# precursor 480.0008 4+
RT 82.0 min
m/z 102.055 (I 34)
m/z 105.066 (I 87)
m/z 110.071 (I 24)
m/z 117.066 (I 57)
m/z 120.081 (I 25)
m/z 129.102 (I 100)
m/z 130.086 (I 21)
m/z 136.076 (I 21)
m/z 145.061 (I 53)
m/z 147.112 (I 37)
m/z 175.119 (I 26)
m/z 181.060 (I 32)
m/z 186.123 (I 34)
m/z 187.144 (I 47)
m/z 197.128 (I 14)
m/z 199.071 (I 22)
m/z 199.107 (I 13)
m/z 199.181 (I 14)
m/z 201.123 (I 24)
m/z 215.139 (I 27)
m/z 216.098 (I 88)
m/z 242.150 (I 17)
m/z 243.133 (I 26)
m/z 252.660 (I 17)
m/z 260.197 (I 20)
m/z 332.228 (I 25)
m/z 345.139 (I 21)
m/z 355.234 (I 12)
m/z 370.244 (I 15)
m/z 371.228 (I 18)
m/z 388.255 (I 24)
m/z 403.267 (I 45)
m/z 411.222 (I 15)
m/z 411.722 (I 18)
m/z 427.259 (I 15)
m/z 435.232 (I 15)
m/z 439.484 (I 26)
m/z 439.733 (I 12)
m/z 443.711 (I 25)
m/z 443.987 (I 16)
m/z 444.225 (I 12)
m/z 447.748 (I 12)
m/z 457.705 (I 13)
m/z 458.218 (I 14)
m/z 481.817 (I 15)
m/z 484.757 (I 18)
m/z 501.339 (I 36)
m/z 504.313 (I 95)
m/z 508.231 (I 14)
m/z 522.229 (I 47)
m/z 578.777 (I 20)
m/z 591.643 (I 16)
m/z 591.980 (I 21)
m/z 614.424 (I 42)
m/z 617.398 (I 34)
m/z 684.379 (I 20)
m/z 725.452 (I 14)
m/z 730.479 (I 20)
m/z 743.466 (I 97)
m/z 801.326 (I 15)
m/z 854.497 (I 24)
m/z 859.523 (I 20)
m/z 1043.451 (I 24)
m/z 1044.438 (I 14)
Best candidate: GSPEDKDSEIELLTAGKK (probable, 90%)
Mods: none
Calculated mass: 1915.9739 Da
Source protein: Midasin (MDN1, Q9NU22)
Location: 1497-1514
Taxon: Homo sapiens
Precursor neutral mass: 1915.974 Da
Residues the ladder does not order: G1-S2, P3-I10, G16-K17
Assignments:
m/z 102.055: imm(E)
m/z 117.066: a2
m/z 129.102: y1-H2O
m/z 130.086: y1-NH3
m/z 145.061: b2
m/z 147.112: y1
m/z 252.660: y5^2
m/z 332.228: y3
m/z 403.267: y4
m/z 443.987: y16^4
m/z 504.313: y5
m/z 591.643: y16^3
m/z 591.980: y16^3 M+1
m/z 617.398: y6
m/z 730.479: y7
m/z 859.523: y8

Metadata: The sample analysed here came from Homo sapiens. Sample details: strain: primary erythroid progenitor (CFU-E) cells; material: whole cell lysate; clinical group: healthy donor; treatment: unstimulated, growth factor deprived; method: label-free LC-MS/MS, Q Exactive. Cleavage enzyme: trypsin. Fragmented using HCD.